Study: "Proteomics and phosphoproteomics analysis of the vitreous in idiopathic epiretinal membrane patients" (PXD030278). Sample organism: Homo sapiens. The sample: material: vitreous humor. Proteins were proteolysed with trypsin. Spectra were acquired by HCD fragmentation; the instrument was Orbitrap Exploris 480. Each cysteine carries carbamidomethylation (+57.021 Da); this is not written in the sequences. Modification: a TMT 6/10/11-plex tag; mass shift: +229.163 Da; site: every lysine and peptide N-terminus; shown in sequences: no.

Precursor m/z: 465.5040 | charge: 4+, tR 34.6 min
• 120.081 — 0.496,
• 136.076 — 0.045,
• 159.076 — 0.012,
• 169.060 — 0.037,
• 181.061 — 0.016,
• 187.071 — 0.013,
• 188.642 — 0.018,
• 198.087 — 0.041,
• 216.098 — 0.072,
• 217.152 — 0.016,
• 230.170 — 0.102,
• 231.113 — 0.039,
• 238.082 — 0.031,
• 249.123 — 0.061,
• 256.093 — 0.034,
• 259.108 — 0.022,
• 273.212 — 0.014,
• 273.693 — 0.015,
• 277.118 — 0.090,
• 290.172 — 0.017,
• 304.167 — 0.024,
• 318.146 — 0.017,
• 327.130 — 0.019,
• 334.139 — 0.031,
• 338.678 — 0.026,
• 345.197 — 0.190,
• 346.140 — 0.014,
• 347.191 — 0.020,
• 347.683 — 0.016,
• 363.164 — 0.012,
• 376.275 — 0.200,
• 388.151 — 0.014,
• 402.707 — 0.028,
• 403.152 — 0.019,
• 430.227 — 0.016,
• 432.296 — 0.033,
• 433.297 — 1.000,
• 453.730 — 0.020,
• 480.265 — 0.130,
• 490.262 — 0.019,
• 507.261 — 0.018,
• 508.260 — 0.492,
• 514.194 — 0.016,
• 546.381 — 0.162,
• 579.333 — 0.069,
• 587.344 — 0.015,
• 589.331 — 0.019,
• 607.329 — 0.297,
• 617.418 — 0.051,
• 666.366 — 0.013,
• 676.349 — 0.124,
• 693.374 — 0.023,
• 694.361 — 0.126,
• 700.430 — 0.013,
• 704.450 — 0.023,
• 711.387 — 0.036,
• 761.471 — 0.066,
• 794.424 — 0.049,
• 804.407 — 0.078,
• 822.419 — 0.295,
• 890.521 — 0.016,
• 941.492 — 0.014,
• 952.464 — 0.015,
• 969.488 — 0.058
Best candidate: DYVSQFEGSALGK - 0.99
Modifications: only the fixed ones | Molecular formula: C78[13C]8H133N17[15N]2O26 | Monoisotopic mass: 1857.9878 Da | Precursor mass error: -0.5 ppm | Matched intensity: 89% | Bond coverage: 12 of 12 | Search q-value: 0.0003 | Organism: Homo sapiens | Observed mass: 1857.987 Da | Stretches of unproven order: none
Peak annotations:
- 376.275: y1
- 188.642: y1^2
- 433.297: y2
- 217.152: y2^2
- 546.381: y3
- 273.693: y3^2
- 617.418: y4
- 704.450: y5
- 761.471: y6
- 890.521: y7
- 345.197: b1
- 508.260: b2
- 607.329: b3
- 694.361: b4
- 822.419: b5
- 969.488: b6
- 676.349: b4-H2O
- 804.407: b5-H2O
- 952.464: b6-NH3
- 480.265: a2
- 579.333: a3
- 666.366: a4
- 794.424: a5
- 941.492: a6
- 159.076: int(SA)
- 169.060: int(EG-H2O)
- 187.071: int(EG)
- 198.087: int(SQ-H2O)
- 216.098: int(SQ)
- 249.123: int(FE-CO)
- 259.108: int(FE-H2O)
- 277.118: int(FE)
- 334.139: int(FEG)
- 363.164: int(SQF)
- 120.081: imm(F)
- 136.076: imm(Y)
- 230.170: cleaved tag